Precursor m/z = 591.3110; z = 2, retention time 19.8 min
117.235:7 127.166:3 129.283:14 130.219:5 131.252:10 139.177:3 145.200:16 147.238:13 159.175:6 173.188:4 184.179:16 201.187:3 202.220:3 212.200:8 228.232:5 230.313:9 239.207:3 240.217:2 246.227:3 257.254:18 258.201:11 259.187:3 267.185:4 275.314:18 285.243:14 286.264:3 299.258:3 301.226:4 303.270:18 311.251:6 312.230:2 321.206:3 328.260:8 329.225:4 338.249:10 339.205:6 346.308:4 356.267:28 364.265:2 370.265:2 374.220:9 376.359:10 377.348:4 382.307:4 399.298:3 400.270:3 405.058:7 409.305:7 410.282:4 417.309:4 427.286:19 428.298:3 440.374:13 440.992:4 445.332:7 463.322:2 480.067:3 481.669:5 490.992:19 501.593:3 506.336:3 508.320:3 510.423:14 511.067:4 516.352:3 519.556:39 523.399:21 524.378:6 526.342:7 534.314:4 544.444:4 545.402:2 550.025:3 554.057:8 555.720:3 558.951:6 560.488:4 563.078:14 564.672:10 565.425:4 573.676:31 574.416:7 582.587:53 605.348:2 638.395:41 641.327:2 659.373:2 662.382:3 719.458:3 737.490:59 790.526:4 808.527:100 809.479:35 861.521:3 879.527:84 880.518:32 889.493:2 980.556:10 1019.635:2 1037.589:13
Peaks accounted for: y9 = 980.556
Possible peptides:
1) GSGTAAVDFTKK, weak
Observed mass: 1180.607 Da

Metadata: Sample conditions: run type: standard. Fragmented by HCD. The peptides are synthetic standards.